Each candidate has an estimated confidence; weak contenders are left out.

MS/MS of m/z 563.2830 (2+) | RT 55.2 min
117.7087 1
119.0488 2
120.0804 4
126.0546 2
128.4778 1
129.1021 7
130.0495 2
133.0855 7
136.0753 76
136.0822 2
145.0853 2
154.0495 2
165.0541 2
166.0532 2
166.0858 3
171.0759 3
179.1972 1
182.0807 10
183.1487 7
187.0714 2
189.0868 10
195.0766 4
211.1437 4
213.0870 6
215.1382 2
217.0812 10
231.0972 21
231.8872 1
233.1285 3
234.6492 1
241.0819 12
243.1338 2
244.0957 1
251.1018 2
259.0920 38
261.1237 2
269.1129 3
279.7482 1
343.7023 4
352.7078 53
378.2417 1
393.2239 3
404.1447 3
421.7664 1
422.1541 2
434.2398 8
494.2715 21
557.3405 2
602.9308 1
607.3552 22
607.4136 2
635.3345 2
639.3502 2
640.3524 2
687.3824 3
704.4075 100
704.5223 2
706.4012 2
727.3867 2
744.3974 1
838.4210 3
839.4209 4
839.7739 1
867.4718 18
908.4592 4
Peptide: EEYPLTRAF
Reliability: almost certain, 99%
Elemental formula: C52H76N12O16; Calculated monoisotopic mass: 1124.5502 Da; Backbone bonds with an ion: 6 of 8; Protein's organism: Homo sapiens; Neutral mass: 1124.551 Da
Assignments:
Imm-F	120.0804
Imm-Y	136.0753
y1	166.0858
int PL-CO	183.1487
int PL	211.1437
int LT	215.1382
a2	231.0972
int YP-CO	233.1285
b2-H2O	241.0819
b2	259.0920
int YP	261.1237
y6-H2O++	343.7023
y6++	352.7078
y3	393.2239
b3-H2O	404.1447
b3	422.1541
y7++	434.2398
y4	494.2715
y5	607.3552
y6-NH3	687.3824
y6	704.4075
y7	867.4718

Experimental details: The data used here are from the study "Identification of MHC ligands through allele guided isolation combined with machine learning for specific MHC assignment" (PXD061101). The specimen is from Homo sapiens. The peptides were analyzed without enzymatic digestion. Mass spectrometer: Q Exactive. Fragmentation method: HCD.